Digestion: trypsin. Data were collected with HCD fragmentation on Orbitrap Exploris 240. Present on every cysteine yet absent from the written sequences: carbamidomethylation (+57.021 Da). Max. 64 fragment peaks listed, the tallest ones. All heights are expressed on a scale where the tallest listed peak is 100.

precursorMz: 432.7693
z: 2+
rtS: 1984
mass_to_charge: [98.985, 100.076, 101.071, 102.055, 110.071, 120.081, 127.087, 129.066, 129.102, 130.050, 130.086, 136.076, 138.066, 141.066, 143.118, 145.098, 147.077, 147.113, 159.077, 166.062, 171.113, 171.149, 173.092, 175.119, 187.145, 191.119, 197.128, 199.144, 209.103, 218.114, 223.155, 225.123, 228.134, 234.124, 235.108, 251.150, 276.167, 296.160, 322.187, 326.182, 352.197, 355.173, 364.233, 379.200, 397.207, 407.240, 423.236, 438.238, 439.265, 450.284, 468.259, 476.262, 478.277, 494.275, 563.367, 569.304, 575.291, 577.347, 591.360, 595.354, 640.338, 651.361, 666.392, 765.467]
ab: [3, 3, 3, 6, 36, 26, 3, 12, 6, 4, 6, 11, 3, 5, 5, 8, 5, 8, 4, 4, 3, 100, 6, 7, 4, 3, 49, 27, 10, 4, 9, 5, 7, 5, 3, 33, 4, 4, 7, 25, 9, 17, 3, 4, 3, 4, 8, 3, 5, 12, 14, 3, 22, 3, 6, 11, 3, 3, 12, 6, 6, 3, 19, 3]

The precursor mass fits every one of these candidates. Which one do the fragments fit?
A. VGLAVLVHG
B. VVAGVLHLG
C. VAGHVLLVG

VVAGVLHLG, option B. Count the b and y ions that match: 2 for A, 6 for B and 4 for C.

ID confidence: 0.99
Ion assignments:
- a2, 171.149
- imm. H, 110.071
- b2, 199.144
- y3, 326.182
- y7, 666.392
- internal VAG, 228.134
- y6, 595.354
- y4, 439.265
- internal GVLH, 407.240
- y2-H2O, 171.113
- y8, 765.467
- internal LHL, 364.233